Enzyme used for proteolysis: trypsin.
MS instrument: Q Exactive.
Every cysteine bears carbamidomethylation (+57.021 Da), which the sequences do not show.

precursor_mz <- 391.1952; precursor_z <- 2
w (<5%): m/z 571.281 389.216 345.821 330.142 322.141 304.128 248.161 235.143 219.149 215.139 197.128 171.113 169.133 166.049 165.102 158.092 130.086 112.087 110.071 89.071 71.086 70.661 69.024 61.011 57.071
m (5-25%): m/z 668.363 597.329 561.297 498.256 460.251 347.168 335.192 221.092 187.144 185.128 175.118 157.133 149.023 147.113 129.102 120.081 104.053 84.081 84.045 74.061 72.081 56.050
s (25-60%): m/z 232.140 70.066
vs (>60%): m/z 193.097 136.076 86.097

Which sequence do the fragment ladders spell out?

Precursor record: m/z 391.1952 | charge 2+ | neutral mass 780.376 Da.

Stepping through the y ions from the C-terminus, beginning from water plus a proton (19.018):
y1 175.118: +156.100 = R
y2 232.140: +57.022 = G
y3 347.168: +115.028 = a mass that would fit D
y4 460.251: +113.083 = L/I
y5 561.297: +101.046 = T
Gap from the last y ion to MH+: 220.09 = possibly G + Y (order not shown)

b series | from N-terminus | start H+ (1.007):
b2 221.092: +220.085 = possibly G + Y (order not shown)
b3 322.141: +101.049 = T

Sequence with mass gaps: <220.085>TL<115.028>GR. L = Leu or Ile.

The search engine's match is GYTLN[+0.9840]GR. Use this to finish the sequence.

Gap 220.085 -> GY (220.085)
Gap 115.028 -> N[+0.9840] (115.027)
The peptide's calculated mass is 780.377 Da.

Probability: 99%
Marked peaks: 86.097 (immonium L/I), 136.076 (immonium Y), 193.097 (a2), 232.140 (y2), 561.297 (y5), 347.168 (y3), 187.144 (TL-CO internal), 221.092 (b2), 74.061 (immonium T), 460.251 (y4), 175.118 (y1), 322.141 (b3), 197.128 (TL-H2O internal), 330.142 (y3-NH3), 158.092 (y1-NH3), 112.087 (immonium R-NH3), 304.128 (b3-H2O), 215.139 (TL internal)